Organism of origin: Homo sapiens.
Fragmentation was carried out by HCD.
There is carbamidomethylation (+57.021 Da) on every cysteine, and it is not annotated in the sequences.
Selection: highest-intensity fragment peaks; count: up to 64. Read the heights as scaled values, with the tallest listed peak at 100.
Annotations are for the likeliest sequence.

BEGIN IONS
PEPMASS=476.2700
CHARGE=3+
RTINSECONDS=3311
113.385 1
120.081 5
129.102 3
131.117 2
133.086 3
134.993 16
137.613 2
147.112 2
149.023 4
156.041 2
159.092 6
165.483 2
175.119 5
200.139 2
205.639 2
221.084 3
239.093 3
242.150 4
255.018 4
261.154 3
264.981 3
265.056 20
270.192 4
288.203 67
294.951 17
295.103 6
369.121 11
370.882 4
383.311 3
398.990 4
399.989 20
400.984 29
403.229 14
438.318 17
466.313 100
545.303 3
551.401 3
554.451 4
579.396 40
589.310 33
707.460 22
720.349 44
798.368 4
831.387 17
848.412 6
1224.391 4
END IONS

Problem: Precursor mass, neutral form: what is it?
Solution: Result 1425.788 Da; calc: (m/z − 1.00728) × 3.

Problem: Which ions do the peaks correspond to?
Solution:
y1 +R	175.119
y2 +L	288.203
y3 +D	403.229
y4 +W	589.310
y5 +M	720.349
y6 +Q	848.412
b2 +RL	270.192
b4 +PV	466.313
b5 +I	579.396
b6 +Q	707.460
y6-NH3	831.387
a4	438.318
a5	551.401
internal IQ	242.150
immonium W	159.092

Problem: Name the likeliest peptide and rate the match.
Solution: RLPVIQMWDLR (99%)